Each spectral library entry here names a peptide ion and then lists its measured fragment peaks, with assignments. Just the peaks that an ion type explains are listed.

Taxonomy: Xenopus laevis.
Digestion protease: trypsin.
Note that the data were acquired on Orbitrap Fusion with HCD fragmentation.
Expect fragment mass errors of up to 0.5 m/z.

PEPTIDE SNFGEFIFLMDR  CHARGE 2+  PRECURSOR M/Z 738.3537
156.97,14.8% [y_1-H2O] 173.98,10.4% [a_2] 175.04,48.1% [y_1] 185.11,12.8% [b_2-NH3] 202.00,100.0% [b_2]
290.08,10.3% [y_2] 332.16,9.5% [b_3-NH3] 349.09,16.5% [b_3] 389.06,14.8% [b_4-NH3] 404.14,5.7% [y_3-NH3]
406.08,4.5% [b_4] 421.07,23.8% [y_3] 518.18,11.7% [b_5-NH3] 534.20,31.6% [y_4] 535.17,10.4% [b_5]
681.26,80.1% [y_5] 794.37,47.5% [y_6] 795.33,29.2% [b_7] 941.32,91.3% [y_7] 1053.48,4.8% [y_8-NH3]
1070.40,29.0% [y_8] 1071.41,20.6% [y_8 isotope] 1127.42,92.0% [y_9] 1128.42,72.2% [y_9 isotope] 1274.51,36.5% [y_10]
1388.75,4.0% [y_11]
Certainty: 99%